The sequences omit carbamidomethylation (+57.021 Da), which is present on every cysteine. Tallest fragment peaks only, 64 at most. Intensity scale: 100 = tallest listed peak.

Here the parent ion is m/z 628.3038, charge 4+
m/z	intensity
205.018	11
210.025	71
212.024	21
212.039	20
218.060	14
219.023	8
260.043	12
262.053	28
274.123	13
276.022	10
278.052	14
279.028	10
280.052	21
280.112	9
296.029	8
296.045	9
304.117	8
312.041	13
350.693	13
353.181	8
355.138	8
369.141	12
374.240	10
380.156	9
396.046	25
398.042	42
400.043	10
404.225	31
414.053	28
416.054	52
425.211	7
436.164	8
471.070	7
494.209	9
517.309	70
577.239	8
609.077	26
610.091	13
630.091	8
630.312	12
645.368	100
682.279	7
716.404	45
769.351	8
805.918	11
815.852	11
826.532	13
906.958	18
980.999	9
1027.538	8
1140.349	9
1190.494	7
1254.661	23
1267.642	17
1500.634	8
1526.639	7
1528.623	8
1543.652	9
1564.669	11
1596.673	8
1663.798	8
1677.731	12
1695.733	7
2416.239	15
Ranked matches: {"GIYGCFAMTELGHGSNVAQLQTR": "90%"}
PTMs: only the fixed ones | Molecular formula: C107H168N32O34S2 | Mass error: +0.7 ppm | Backbone bonds with an ion: 8 of 22 | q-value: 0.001 | From protein: Acyl-coenzyme A oxidase (POX1, P13711) | Position in protein: 181-203 | Observed mass: 2509.186 Da
Fragment matches:
y3: 404.225
y4: 517.309
y5: 645.368
y6: 716.404
y12: 1267.642
y15^2: 805.918
y17^2: 906.958
b16: 1695.733
b16-18: 1677.731
int. GCFA: 436.164
int. IYGC: 494.209

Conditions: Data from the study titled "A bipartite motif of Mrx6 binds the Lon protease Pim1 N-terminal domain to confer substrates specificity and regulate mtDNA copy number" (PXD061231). Sample species: Saccharomyces cerevisiae. Experimental condition: material: mitochondria. The digestion used trypsin. Instrument of acquisition: impact II. Charge deconvolution was applied to those fragments whose charge was readable.